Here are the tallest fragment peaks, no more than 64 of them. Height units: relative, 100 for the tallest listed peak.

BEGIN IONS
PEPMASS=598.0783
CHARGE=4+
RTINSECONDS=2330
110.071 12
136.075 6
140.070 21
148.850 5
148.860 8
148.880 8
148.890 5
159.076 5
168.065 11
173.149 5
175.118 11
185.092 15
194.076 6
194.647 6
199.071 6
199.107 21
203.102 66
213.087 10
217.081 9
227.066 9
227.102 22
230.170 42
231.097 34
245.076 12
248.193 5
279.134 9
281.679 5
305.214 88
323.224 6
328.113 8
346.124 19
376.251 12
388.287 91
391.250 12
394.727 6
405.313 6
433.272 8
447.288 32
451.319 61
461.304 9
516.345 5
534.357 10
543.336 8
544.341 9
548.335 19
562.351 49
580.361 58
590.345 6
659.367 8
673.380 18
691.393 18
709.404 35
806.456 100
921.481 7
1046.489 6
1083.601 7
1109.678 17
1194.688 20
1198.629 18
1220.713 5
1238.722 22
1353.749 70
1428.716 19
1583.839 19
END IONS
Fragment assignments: 451.319 -> y1, 580.361 -> y2, 709.404 -> y3, 806.456 -> y4, 921.481 -> y5, 231.097 -> b2, 346.124 -> b3, 1583.839 -> b8, 562.351 -> y2-H2O, 281.679 -> y2-H2O 2+, 691.393 -> y3-H2O, 394.727 -> y4-H2O 2+, 213.087 -> b2-H2O, 328.113 -> b3-H2O, 203.102 -> a2, 1109.678 -> internal K[TMTpro]EK[TMTpro]D, 305.214 -> cleaved tag
Rank 1: TEDEK[TMTpro]EK[TMTpro]DPEEK[TMTpro]
Chance of being right: 0.99
Elemental formula: C84[13C]21H172N18[15N]6O37 | Monoisotopic mass: 2388.2842 Da | Precursor mass error: -0.0 ppm | Intensity explained: 47% | Source protein: Histone deacetylase 1 (Hdac1, O09106) | Location: 445-456 | Species: Mus musculus | Residues the ladder does not order: T1-E2, E4-K7

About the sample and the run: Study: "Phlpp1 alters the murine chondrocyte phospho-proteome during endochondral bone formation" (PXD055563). The sample was sourced from Mus musculus. Sample details: material: chondrocytes; extract: total protein (unenriched); fraction: 12. Proteolysis: trypsin. Note that the instrument was Orbitrap Fusion Lumos.